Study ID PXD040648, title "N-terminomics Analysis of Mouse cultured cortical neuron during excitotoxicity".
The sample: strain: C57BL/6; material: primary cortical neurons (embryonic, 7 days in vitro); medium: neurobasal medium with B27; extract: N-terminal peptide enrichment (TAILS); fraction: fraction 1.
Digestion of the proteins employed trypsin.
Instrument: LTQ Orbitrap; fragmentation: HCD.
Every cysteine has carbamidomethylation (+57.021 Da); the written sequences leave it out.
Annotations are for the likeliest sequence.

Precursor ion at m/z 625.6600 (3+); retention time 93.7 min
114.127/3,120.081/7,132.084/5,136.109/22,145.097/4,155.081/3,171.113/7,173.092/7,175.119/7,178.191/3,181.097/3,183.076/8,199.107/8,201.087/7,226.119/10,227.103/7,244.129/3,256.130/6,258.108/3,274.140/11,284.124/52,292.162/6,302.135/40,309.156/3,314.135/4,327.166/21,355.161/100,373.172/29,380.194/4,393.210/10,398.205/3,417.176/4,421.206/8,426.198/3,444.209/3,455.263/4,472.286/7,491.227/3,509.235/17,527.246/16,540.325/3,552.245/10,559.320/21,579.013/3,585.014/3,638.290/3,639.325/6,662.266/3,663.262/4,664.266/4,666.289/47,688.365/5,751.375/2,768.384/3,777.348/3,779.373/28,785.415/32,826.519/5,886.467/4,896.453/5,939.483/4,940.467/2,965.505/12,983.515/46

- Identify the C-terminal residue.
  Arginine, symbol R.

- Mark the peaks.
  175.12: y1 +R, 472.29: y4 +PVT, 559.32: y5 +S, 688.37: y6 +E, 785.42: y7 +P, 393.21: y7 2+, 886.47: y8 +T, 983.52: y9 +P, 292.16: b2 +(+32.06)-MQ, 421.21: b3 +E, 552.25: b4 +M, 666.29: b5 +N, 779.37: b6 +L, 455.26: y4-NH3, 768.38: y7-NH3, 965.51: y9-H2O, 136.11: a1, 638.29: a5, 751.38: a6, 314.14: int PES

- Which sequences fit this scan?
  (+32.06)-MQEMNLLPTPESPVTR (confidence 90%)

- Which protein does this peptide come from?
  26S proteasome regulatory subunit 6A (Psmc3, O88685), residues 1 to 16.

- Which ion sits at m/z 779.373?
  Peak m/z 779.373 -> b6: the first 6 residues (MQEMNL), charge 1+.